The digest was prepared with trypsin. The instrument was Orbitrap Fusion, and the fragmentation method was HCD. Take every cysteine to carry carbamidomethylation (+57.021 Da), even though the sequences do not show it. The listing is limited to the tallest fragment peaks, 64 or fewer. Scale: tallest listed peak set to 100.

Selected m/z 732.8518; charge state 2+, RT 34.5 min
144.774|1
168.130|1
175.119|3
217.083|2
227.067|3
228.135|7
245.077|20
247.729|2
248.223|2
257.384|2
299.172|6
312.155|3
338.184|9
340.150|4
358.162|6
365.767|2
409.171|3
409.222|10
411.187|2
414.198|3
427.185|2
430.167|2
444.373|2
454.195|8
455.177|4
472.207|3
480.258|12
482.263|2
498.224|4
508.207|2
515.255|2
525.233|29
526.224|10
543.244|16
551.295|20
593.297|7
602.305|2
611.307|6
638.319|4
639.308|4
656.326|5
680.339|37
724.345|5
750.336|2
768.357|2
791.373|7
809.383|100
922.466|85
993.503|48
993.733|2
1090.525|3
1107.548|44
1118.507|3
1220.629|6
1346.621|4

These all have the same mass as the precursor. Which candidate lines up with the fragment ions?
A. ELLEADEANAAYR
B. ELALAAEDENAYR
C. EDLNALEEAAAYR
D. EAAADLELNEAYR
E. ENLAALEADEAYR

(C)

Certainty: secure, 99%
Interpreted peaks: 175.119 [y1+]; 217.083 [a2+]; 227.067 [b2-H2O+]; 228.135 [LN internal]; 245.077 [b2+]; 299.172 [LNA internal]; 338.184 [y2+]; 340.150 [b3-H2O+]; 358.162 [b3+]; 409.222 [y3+]; 414.198 [DLNA internal]; 454.195 [b4-H2O+]; 455.177 [b4-NH3+]; 472.207 [b4+]; 480.258 [y4+]; 525.233 [b5-H2O+]; 543.244 [b5+]; 551.295 [y5+]; 602.305 [y11-NH3++]; 638.319 [b6-H2O+]; 639.308 [b6-NH3+]; 656.326 [b6+]; 680.339 [y6+]; 724.345 [prec-NH3++]; 791.373 [y7-H2O+]; 809.383 [y7+]; 922.466 [y8+]; 993.503 [y9+]; 1090.525 [y10-NH3+]; 1107.548 [y10+]; 1220.629 [y11+]